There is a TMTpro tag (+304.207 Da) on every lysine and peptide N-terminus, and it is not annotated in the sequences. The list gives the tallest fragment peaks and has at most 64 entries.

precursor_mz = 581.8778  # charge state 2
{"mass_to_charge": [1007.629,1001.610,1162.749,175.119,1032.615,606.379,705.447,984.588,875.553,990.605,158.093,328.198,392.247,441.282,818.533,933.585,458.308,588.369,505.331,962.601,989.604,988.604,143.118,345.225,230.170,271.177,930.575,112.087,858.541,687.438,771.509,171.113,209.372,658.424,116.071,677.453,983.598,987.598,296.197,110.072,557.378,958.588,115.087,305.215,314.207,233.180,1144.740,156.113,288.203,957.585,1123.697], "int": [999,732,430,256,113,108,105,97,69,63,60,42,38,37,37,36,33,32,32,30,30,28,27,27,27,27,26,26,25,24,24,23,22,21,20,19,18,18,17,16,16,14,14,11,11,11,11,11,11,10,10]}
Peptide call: SLTVLGLR
Match confidence: high
Modified residues: only the fixed ones
Elemental formula: C46[13C]7H96N12[15N]2O14
Calculated monoisotopic mass: 1161.7406 Da
Mass error: +0.4 ppm
Matched intensity: 38%
Cleavages seen: 7 of 7
Ions assigned:
112.087  imm R-NH3
158.093  y1-NH3
175.119  y1
271.177  y2-NH3
288.203  y2
296.197  int LTV-H2O
305.215  intact tag
314.207  int LTV
328.198  y3-NH3
345.225  y3
392.247  b1
441.282  y4-NH3
458.308  y4
505.331  b2
557.378  y5
588.369  b3-H2O
606.379  b3
658.424  y6
677.453  a4
687.438  b4-H2O
705.447  b4
771.509  y7
818.533  b5
875.553  b6
1162.749  precursor

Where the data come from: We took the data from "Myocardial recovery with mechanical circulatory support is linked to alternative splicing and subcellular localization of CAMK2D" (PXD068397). Taxon: Homo sapiens. Digestion was done with trypsin. Which instrument? Q Exactive HF-X. Processing: isotope clusters collapsed and converted to charge 1; other peaks left as measured.